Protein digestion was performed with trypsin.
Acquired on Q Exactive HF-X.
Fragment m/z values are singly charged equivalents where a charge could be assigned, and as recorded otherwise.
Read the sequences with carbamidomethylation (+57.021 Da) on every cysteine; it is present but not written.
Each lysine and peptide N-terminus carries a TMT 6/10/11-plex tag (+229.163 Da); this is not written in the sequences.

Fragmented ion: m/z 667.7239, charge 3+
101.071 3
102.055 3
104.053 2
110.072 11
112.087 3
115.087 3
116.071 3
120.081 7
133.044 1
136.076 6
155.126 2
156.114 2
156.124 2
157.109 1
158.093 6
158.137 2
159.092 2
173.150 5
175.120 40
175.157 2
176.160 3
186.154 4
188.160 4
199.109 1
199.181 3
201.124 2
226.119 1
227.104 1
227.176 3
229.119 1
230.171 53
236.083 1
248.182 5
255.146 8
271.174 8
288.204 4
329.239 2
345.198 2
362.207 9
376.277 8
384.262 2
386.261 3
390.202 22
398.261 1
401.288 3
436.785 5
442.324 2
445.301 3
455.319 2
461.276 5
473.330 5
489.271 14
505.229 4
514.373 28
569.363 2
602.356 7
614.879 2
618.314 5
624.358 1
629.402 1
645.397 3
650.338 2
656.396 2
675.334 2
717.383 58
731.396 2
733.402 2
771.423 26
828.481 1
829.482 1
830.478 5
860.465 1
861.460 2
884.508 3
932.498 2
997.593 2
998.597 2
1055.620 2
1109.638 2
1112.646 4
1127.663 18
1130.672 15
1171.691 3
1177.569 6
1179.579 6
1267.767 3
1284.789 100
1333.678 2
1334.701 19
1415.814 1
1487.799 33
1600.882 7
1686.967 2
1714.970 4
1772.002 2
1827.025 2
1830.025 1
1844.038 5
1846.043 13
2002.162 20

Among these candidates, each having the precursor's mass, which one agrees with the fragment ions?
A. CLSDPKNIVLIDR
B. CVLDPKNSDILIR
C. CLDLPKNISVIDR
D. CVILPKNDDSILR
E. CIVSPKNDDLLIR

(B)
Ion types: b and y; matched: 3 for A, 14 for B, 5 for C, 8 for D and 10 for E.

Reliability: secure
Peak identities: 1284.789 -> y9; 717.383 -> b4; 230.171 -> cleaved tag; 175.120 -> y1; 1487.799 -> b9; 514.373 -> y4; 771.423 -> internal PKNSD; 390.202 -> b1; 489.271 -> b2; 362.207 -> a1; 271.174 -> y2-17; 602.356 -> b3; 1600.882 -> b10; 158.093 -> y1-17; 461.276 -> a2; 830.478 -> y7; 288.204 -> y2; 1267.767 -> y9-17; 112.087 -> immonium R-17; 1171.691 -> b6; 401.288 -> y3; 884.508 -> internal PKNSDI; 199.181 -> internal IL-28; 227.176 -> internal IL; 656.396 -> internal PKNS; 201.124 -> internal LD-28; 384.262 -> y3-17; 569.363 -> internal PKN; 455.319 -> internal PK; 133.044 -> immonium C(cam); 229.119 -> internal LD; 157.109 -> y1-18; 629.402 -> y5